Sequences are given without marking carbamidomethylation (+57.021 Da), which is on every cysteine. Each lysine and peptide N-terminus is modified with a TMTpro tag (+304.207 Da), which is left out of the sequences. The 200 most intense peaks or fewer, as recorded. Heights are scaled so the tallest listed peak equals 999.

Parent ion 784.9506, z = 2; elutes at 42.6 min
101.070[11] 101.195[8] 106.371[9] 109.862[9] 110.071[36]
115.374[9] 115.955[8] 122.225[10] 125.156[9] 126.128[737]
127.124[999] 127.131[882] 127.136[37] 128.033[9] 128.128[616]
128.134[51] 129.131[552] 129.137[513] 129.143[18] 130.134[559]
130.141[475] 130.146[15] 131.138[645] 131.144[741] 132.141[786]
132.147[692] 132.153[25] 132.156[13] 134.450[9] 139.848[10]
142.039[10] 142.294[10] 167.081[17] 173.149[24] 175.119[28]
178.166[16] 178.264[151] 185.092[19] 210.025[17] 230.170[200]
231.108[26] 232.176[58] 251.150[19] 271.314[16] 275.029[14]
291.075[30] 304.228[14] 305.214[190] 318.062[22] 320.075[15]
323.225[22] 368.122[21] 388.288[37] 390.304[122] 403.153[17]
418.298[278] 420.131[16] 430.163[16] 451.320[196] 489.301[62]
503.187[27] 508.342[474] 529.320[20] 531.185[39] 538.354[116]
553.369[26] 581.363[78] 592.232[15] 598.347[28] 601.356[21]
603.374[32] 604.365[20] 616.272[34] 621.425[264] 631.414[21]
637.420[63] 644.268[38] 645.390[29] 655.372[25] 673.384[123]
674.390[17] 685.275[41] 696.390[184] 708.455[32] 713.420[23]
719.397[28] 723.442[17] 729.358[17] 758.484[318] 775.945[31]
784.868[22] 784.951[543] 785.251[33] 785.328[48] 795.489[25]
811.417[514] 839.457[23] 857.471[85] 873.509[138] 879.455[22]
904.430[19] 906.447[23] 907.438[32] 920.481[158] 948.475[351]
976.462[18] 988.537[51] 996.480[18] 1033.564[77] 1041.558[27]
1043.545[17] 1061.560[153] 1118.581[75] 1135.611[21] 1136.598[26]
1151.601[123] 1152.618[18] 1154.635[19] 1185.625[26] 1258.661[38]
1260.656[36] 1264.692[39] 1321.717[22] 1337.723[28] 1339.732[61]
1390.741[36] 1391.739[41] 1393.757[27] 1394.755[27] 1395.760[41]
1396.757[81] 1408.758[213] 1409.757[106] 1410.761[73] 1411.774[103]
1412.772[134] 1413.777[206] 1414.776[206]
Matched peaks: 451.32 is y(1) +K; 508.34 is y(2) +G; 621.43 is y(3) +L; 758.48 is y(4) +H; 873.51 is y(5) +N[+0.9840]; 988.54 is y(6) +D; 1151.60 is y(7) +Y; 418.30 is b(1) +L; 581.36 is b(2) +Y; 696.39 is b(3) +D; 811.42 is b(4) +N[+0.9840]; 948.48 is b(5) +H; 1061.56 is b(6) +L; 1118.58 is b(7) +G; 1043.55 is b(6)-H2O; 390.30 is a(1); 553.37 is a(2); 920.48 is a(5); 1033.56 is a(6); 775.95 is p-H2O++; 784.95 is p++; 251.15 is internal HL; 368.12 is internal DN[+0.9840]H; 531.19 is internal YDN[+0.9840]H; 110.07 is H immonium; 305.21 is intact tag; 126.13 is reporter ion; 127.12 is reporter ion; 127.13 is reporter ion; 127.14 is reporter ion; 128.13 is reporter ion; 128.13 is reporter ion; 129.13 is reporter ion; 129.14 is reporter ion; 129.14 is reporter ion; 130.13 is reporter ion; 130.14 is reporter ion; 130.15 is reporter ion; 131.14 is reporter ion; 131.14 is reporter ion; 132.14 is reporter ion; 132.15 is reporter ion; 132.15 is reporter ion
Ranking:
  LYDN[+0.9840]HLGK - 99%
Modified residues: deamidation on N4
Formula: C59[13C]14H115N13[15N]4O20
Share of listed intensity explained: 77%
Bond coverage: 7 of 7
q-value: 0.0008
Observed mass: 1567.887 Da
Order not fixed by the main ion series: none

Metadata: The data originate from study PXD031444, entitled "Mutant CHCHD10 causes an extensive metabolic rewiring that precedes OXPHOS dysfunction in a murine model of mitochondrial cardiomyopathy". The sample material stems from Mus musculus. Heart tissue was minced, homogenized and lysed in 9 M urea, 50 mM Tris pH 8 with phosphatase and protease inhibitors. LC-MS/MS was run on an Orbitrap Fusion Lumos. Conditions of this sample: material: heart. Enzyme used for proteolysis: trypsin. Spectra were acquired by HCD fragmentation; the instrument was Orbitrap Fusion Lumos.